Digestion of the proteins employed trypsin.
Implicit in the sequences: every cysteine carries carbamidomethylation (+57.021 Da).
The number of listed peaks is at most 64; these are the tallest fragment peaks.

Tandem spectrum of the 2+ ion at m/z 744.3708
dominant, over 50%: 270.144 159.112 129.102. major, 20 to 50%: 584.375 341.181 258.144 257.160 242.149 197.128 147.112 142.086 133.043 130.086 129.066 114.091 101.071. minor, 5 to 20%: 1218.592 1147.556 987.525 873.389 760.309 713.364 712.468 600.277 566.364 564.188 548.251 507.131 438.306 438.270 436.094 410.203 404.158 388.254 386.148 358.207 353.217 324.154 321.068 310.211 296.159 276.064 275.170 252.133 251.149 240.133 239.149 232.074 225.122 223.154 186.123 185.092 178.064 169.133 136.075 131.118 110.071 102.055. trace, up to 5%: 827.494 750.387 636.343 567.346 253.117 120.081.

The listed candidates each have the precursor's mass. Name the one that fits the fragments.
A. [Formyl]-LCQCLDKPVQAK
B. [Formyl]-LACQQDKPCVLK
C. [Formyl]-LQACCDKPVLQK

Answer: C

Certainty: fairly high, 90%
Interpreted peaks: 101.071 (Imm-Q), 114.091 (a1), 129.102 (y1-H2O), 130.086 (y1-NH3), 133.043 (Imm-C(cam)), 142.086 (b1), 147.112 (y1), 169.133 (internal PV-CO), 197.128 (internal PV), 232.074 (internal AC), 242.149 (a2), 252.133 (b2-H2O), 253.117 (b2-NH3), 257.160 (y2-H2O), 258.144 (y2-NH3), 270.144 (b2), 275.170 (y2), 276.064 (internal CD), 310.211 (internal PVL), 321.068 (internal CC), 324.154 (b3-NH3), 341.181 (b3), 388.254 (y3), 404.158 (internal CDK), 436.094 (internal CCD), 438.270 (internal PVLQ), 438.306 (internal KPVL), 507.131 (internal ACCD), 564.188 (internal CCDK), 567.346 (y5-NH3), 584.375 (y5), 712.468 (y6), 827.494 (y7), 987.525 (y8), 1147.556 (y9), 1218.592 (y10)